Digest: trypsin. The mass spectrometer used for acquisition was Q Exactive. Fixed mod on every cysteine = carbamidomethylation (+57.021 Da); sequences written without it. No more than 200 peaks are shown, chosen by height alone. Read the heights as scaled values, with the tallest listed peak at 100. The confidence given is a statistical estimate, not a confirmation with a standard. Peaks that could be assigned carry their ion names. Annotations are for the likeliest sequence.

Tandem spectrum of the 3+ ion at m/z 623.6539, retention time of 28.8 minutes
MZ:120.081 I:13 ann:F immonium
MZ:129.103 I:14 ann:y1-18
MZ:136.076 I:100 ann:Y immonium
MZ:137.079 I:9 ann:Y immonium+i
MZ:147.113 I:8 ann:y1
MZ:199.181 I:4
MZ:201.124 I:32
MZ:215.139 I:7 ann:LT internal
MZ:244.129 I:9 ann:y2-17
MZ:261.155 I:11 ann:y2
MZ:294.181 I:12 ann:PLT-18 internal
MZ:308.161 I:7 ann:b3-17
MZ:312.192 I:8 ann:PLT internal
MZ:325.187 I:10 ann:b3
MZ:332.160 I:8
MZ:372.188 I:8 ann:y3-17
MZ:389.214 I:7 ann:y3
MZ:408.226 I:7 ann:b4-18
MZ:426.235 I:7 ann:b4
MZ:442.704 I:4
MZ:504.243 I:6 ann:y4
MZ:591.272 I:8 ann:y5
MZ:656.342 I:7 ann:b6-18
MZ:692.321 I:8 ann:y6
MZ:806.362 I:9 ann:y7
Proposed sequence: NPLTFTLLYNTSDQNK, 0.99
Modifications: none | Chemical formula: C83H129N21O28 | Cleavages seen: 9 of 15 | Observed mass: 1867.940 Da | Residues whose order the peaks leave open: N1-L3, F5-Y9